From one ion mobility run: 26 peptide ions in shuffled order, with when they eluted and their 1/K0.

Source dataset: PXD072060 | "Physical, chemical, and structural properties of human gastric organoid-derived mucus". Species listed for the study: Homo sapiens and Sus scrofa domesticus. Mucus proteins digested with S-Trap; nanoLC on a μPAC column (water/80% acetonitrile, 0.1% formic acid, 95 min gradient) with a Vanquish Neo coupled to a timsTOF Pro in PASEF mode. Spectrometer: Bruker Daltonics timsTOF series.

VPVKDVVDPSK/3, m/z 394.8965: 17.5 min, 1/K0 0.713
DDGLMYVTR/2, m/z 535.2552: 25.7 min, 1/K0 0.825
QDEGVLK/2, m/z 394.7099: 7.0 min, 1/K0 0.730
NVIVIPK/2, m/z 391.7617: 24.6 min, 1/K0 0.784
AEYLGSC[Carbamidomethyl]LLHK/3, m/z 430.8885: 30.0 min, 1/K0 0.719
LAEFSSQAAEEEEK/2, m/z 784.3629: 22.4 min, 1/K0 0.955
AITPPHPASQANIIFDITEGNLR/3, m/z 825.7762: 60.2 min, 1/K0 0.933
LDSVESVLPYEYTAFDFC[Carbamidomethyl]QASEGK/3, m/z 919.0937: 60.1 min, 1/K0 0.949
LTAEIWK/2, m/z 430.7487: 28.3 min, 1/K0 0.728
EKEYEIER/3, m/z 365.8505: 10.6 min, 1/K0 0.696
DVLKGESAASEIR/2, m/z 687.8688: 22.0 min, 1/K0 0.926
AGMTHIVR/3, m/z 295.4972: 10.4 min, 1/K0 0.639
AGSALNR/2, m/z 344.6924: 2.4 min, 1/K0 0.704
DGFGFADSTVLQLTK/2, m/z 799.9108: 53.7 min, 1/K0 1.025
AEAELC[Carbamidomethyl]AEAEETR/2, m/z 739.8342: 19.9 min, 1/K0 0.944
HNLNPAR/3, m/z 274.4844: 3.1 min, 1/K0 0.652
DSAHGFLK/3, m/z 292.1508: 12.1 min, 1/K0 0.672
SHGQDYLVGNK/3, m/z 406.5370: 11.9 min, 1/K0 0.687
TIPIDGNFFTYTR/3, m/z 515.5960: 48.3 min, 1/K0 0.756
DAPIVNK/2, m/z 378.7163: 7.3 min, 1/K0 0.711
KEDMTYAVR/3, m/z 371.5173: 13.3 min, 1/K0 0.716
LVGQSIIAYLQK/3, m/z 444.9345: 50.4 min, 1/K0 0.719
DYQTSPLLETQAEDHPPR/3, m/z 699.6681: 30.6 min, 1/K0 0.899
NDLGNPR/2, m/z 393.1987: 4.3 min, 1/K0 0.755
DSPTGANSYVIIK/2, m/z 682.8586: 28.9 min, 1/K0 0.921
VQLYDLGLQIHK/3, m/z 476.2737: 41.5 min, 1/K0 0.758